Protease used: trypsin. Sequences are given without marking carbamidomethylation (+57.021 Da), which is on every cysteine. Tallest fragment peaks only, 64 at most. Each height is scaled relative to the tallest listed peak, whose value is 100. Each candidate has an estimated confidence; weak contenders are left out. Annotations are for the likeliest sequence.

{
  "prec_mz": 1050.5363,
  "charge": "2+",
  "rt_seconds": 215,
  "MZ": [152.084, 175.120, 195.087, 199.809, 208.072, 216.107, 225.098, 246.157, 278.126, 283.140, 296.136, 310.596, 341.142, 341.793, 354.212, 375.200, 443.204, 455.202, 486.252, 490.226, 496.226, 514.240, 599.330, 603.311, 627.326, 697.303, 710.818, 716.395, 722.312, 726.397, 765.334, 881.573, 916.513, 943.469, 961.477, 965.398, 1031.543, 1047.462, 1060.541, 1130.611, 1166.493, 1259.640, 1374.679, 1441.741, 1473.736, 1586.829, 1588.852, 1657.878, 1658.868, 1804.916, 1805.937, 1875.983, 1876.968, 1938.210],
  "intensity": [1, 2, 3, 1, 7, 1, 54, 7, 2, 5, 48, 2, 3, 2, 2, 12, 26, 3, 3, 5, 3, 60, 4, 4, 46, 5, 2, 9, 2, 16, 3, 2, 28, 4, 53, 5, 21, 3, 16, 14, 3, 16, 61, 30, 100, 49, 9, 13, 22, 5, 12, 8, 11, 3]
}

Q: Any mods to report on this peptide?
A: None to report.

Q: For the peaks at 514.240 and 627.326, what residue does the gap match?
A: The observed gap, 113.086, agrees with the residue mass of leucine or isoleucine (L/I), 113.084.

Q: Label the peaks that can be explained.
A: 175.120 = y1+ | 246.157 = y2+ | 375.200 = y3+ | 490.226 = y4+ | 603.311 = y5+ | 716.395 = y6+ | 916.513 = y8+ | 1031.543 = y9+ | 1130.611 = y10+ | 1259.640 = y11+ | 1374.679 = y12+ | 1473.736 = y13+ | 1586.829 = y14+ | 1657.878 = y15+ | 1804.916 = y16+ | 1875.983 = y17+ | 225.098 = b2+ | 296.136 = b3+ | 443.204 = b4+ | 514.240 = b5+ | 627.326 = b6+ | 726.397 = b7+ | 278.126 = b3-H2O+ | 496.226 = b5-H2O+ | 599.330 = a6+ | 1658.868 = y15+ isotope

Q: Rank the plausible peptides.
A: SHAFAIVDEVDSILIDEAR [very high, 99%]

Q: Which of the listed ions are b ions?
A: b2, b3, b4, b5, b6 and b7.

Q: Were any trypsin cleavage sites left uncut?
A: No missed cleavages.

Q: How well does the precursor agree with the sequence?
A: Computed m/z 1050.5340, giving +2.2 ppm error.

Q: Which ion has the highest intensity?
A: At m/z 1473.736 the ion is y13+, which denotes the last 13 residues (VDEVDSILIDEAR), charge 1+.